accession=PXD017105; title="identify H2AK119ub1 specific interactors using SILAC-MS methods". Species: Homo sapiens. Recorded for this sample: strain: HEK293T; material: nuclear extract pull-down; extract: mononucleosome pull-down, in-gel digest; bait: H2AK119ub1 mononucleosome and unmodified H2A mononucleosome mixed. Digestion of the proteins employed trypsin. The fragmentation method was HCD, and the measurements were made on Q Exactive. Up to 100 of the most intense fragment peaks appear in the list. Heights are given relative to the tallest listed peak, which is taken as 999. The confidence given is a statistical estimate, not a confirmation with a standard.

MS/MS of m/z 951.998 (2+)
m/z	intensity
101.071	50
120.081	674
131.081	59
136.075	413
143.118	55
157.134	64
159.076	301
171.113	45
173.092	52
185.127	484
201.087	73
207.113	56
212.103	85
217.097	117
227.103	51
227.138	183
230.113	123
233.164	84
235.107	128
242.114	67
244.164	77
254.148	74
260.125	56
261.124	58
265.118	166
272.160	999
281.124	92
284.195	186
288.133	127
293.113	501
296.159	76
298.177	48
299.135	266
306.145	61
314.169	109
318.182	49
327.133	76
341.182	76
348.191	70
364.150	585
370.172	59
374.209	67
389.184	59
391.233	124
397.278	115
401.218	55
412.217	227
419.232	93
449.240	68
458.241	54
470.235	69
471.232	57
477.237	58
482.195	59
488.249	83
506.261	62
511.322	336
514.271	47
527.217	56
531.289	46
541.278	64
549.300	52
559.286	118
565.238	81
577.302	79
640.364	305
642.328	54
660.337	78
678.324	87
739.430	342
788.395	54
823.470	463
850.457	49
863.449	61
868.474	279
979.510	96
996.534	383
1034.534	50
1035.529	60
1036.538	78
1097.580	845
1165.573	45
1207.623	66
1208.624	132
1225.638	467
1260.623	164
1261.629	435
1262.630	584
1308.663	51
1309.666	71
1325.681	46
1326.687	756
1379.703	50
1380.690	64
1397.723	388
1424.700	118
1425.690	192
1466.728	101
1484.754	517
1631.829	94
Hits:
  TGLFSATQTQEVENLVR(+10.01) [almost certain, 99%]
Theoretical neutral mass: 1901.9722 Da
Explained intensity: 60%
Bonds covered: 15 of 16
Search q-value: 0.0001
Peaks accounted for: 101.071 -> imm Q; 120.081 -> imm F; 131.081 -> a2; 143.118 -> internal GL-CO; 159.076 -> b2; 171.113 -> internal GL; 173.092 -> internal AT; 185.127 -> y1; 207.113 -> internal FS-CO; 212.103 -> internal TQ-H2O; 217.097 -> internal FS-H2O; 230.113 -> internal TQ; 235.107 -> internal FS; 242.114 -> internal SAT-H2O; 244.164 -> a3; 254.148 -> b3-H2O; 260.125 -> internal SAT; 272.160 -> b3; 284.195 -> y2; 288.133 -> internal FSA-H2O; 306.145 -> internal FSA; 318.182 -> internal GLF; 348.191 -> internal LFS; 391.233 -> a4; 397.278 -> y3; 401.218 -> b4-H2O; 419.232 -> b4; 488.249 -> b5-H2O; 506.261 -> b5; 511.322 -> y4; 549.300 -> y9 2+; 559.286 -> b6-H2O; 577.302 -> b6; 640.364 -> y5; 660.337 -> b7-H2O; 739.430 -> y6; 788.395 -> b8-H2O; 850.457 -> y7-H2O; 868.474 -> y7; 979.510 -> y8-NH3; 996.534 -> y8; 1097.580 -> y9; 1207.623 -> y10-H2O; 1225.638 -> y10; 1309.666 -> y11-NH3; 1326.687 -> y11; 1379.703 -> y12-H2O; 1380.690 -> y12-NH3; 1397.723 -> y12; 1484.754 -> y13; 1631.829 -> y14